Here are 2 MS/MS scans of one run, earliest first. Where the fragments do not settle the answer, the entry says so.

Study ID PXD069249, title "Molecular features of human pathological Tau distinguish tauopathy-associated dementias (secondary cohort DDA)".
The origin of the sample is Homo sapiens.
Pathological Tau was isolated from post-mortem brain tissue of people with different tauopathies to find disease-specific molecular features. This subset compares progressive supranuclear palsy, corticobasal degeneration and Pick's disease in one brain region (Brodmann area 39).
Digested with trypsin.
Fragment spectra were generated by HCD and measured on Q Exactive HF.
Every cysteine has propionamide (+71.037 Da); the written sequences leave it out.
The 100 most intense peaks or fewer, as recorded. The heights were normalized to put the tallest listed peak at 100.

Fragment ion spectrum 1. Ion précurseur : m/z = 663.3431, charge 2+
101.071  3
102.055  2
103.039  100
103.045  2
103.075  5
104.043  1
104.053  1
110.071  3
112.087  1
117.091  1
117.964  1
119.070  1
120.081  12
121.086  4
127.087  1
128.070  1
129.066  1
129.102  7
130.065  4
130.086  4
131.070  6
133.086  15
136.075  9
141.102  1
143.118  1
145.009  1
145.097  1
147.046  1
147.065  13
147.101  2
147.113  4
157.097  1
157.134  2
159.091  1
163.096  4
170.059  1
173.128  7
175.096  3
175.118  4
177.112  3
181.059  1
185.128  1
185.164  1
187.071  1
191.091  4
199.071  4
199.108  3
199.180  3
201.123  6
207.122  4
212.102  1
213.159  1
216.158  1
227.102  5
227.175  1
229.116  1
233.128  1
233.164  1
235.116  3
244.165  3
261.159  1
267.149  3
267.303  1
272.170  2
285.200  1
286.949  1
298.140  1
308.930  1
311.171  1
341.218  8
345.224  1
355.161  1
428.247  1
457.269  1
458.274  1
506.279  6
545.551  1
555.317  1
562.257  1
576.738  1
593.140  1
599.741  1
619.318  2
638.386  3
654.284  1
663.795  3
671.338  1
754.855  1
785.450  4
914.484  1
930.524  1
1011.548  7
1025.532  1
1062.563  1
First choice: unassigned
A peptide near this m/z would explain some peaks: ESVPEFPLSPPK (2+), giving y1 147.113, y2 244.165, y3 341.218, y4 428.247, y6 638.386, y7 785.450, y9 1011.548

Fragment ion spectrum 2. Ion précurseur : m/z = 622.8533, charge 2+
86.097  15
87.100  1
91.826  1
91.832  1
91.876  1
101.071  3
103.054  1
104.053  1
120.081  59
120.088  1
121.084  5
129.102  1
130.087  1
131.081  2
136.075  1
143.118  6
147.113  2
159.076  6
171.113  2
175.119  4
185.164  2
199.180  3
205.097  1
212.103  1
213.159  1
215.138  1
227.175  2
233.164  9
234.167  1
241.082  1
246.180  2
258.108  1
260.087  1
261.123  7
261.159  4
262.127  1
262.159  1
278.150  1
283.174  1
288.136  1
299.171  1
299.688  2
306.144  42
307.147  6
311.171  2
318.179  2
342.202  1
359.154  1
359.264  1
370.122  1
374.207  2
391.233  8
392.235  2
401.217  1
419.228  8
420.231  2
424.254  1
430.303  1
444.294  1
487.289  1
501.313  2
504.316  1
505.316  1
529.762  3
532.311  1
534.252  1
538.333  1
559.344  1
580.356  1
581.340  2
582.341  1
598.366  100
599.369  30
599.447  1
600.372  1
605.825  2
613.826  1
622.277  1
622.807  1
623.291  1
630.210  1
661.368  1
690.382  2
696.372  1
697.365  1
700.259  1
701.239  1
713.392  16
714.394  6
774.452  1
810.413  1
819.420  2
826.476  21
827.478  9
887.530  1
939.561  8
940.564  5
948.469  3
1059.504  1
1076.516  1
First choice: not identified